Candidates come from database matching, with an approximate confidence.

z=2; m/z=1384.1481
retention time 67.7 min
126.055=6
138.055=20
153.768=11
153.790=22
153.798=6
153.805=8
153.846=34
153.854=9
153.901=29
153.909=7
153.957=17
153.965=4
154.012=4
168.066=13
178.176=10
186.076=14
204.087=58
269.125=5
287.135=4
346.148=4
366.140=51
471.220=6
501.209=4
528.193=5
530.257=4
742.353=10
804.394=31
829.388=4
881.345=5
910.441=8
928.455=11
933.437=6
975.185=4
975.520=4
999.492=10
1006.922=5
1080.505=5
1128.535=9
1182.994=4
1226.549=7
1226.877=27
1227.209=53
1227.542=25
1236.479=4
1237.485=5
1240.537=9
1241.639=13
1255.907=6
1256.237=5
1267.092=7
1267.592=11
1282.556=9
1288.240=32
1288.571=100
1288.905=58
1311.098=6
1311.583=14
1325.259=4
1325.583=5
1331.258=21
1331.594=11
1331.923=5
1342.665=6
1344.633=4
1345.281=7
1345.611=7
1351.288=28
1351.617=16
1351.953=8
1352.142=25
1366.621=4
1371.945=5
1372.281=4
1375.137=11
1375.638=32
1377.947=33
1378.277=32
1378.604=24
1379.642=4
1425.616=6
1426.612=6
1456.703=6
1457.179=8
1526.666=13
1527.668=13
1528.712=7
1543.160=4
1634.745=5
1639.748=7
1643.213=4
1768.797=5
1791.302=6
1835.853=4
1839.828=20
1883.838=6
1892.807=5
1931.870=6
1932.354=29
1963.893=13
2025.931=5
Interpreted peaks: y7 (804.394), y8 +E (933.437), y9 +F (1080.505), y10 +C(+57.02) (1240.537), y11 +A (1311.583), y12 +N (1425.616), y13 +T (1526.666), y14 +I (1639.748), y15 +E (1768.797), y16 +A (1839.828), y18 +SV (2025.931), y22(2+) (1267.092), b4 (501.209), b6 +QL (742.353), b7 +S (829.388), b8 +V (928.455), b9 +A (999.492), b10 +E (1128.535), b12 +IT (1342.665), b13 +N (1456.703), b17 (1963.893), b23(2+) (1311.098), b8-H2O (910.441), precursor-CH4SO(2+) (1352.142), precursor-H2O(2+) (1375.137), precursor-NH3(2+) (1375.638), internal-TNA-H2O (269.125), internal-TNA (287.135), y22(2+) isotope (1267.592), y12 isotope (1426.612), y13 isotope (1527.668)
Candidate: AYHEQLSVAEITNAC(+57.02)FEPANQ(+0.98)M(+15.99)VK
Certainty: 0.80
Other candidates: AYHEQLSVAEITNAC(+57.02)FEPAN(+0.98)QM(+15.99)VK [0.15]

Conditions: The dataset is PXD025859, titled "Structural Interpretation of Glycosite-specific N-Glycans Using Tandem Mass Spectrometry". Sample conditions: organism: Mus musculus; material: brain; treatment: sialidase. Protease: trypsin. The mass spectrometer used was Orbitrap Fusion Lumos, with HCD as the fragmentation method.